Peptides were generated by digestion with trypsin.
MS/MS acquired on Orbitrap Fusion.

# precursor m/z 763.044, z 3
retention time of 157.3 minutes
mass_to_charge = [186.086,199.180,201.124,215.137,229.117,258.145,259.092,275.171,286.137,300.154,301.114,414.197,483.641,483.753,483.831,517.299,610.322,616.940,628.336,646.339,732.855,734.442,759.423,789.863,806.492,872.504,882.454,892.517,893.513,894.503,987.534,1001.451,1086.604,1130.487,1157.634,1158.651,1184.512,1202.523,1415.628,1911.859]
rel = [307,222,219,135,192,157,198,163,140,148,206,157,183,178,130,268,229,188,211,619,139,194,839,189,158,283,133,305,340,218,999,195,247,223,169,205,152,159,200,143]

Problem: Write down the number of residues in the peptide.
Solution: It has 20 residues.

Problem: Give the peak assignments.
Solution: 275.171 [y(2) +QK]; 517.299 [y(4) +EI]; 646.339 [y(5) +E]; 759.423 [y(6) +L]; 872.504 [y(7) +L]; 987.534 [y(8) +D]; 1086.604 [y(9) +V]; 1157.634 [y(10) +A]; 186.086 [b(2) +NA]; 301.114 [b(3) +D]; 414.197 [b(4) +L]; 628.336 [b(6) +TI]; 1001.451 [b(9) +DEE]; 1130.487 [b(10) +E]; 1415.628 [b(13) +AVD]; 258.145 [y(2)-NH3]; 610.322 [b(6)-H2O]; 1184.512 [b(11)-NH3]; 201.124 [internal-DL-CO]; 215.137 [internal-LT]; 229.117 [internal-DL]; 259.092 [internal-EE]; 286.137 [internal-AVD]; 300.154 [internal-ADL]

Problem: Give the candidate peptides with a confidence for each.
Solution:
- NADLTIDEEEAVDLLEEIQK, probability 0.99

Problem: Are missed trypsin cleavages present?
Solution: No, none.